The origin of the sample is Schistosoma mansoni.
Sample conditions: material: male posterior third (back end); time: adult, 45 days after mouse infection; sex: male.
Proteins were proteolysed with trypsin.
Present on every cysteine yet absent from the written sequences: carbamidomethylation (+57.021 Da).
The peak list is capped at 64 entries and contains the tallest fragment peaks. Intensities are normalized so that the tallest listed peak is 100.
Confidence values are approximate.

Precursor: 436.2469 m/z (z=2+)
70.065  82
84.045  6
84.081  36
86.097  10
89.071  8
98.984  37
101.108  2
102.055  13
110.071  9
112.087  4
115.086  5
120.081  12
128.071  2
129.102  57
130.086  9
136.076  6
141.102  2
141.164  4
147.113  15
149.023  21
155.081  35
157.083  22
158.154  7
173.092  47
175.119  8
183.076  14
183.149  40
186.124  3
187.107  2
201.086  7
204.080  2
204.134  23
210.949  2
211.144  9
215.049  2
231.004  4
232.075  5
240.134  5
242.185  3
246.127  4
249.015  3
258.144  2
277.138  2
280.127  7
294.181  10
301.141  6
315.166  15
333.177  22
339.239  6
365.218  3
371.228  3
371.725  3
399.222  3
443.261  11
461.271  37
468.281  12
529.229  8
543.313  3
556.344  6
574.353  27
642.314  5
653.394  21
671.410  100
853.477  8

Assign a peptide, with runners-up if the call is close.
1. EAPIKEGK (high, 99%)

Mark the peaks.
| m/z | ion |
|---|---|
| 147.113 | y1 |
| 204.134 | y2 |
| 333.177 | y3 |
| 461.271 | y4 |
| 574.353 | y5 |
| 671.410 | y6 |
| 371.725 | y7²⁺ |
| 201.086 | b2 |
| 129.102 | y1-H2O |
| 130.086 | y1-NH3 |
| 186.124 | y2-H2O |
| 187.107 | y2-NH3 |
| 315.166 | y3-H2O |
| 443.261 | y4-H2O |
| 556.344 | y5-H2O |
| 653.394 | y6-H2O |
| 183.076 | b2-H2O |
| 280.127 | b3-H2O |
| 102.055 | a1 |
| 173.092 | a2 |
| 183.149 | int PI-CO |
| 211.144 | int PI |
| 240.134 | int KE-H2O |
| 242.185 | int IK |
| 258.144 | int KE |
| 339.239 | int PIK |
| 371.228 | int IKE |
| 468.281 | int PIKE |
| 70.065 | imm(P) |
| 84.045 | imm(E-H2O) |
| 84.081 | imm(K-NH3) |
| 86.097 | imm(L/I) |
| 101.108 | imm(K) |